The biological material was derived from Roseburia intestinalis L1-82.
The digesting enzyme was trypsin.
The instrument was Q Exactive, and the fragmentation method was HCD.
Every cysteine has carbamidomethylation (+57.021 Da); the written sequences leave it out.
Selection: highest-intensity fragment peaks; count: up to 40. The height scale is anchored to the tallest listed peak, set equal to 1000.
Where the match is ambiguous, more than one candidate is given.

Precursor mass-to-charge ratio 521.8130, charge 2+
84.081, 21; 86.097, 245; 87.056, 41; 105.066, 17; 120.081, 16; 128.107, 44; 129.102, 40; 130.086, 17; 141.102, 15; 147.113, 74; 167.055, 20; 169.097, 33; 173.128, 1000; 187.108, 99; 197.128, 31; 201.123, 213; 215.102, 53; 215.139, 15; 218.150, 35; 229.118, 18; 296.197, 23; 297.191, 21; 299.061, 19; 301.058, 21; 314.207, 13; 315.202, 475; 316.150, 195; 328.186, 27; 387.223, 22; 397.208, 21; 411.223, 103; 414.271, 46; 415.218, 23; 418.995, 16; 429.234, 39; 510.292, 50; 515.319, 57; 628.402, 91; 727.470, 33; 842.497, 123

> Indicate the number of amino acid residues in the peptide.
Its length is 10 residues.

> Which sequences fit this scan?
SIDVITVPAK
Certainty: confident
Not ruled out: n/a

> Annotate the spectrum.
147.113: y1
218.150: y2
315.202: y3
414.271: y4
515.319: y5
628.402: y6
727.470: y7
842.497: y8
201.123: b2
316.150: b3
415.218: b4
129.102: y1-H2O
130.086: y1-NH3
297.191: y3-H2O
397.208: b4-H2O
510.292: b5-H2O
173.128: a2
387.223: a4
141.102: int PA-CO
169.097: int PA
187.108: int DV-CO
197.128: int VP
215.102: int DV
215.139: int IT
229.118: int ID
296.197: int VIT-H2O
314.207: int VIT
328.186: int IDV
429.234: int DVIT
84.081: Imm-K-NH3
86.097: Imm-L/I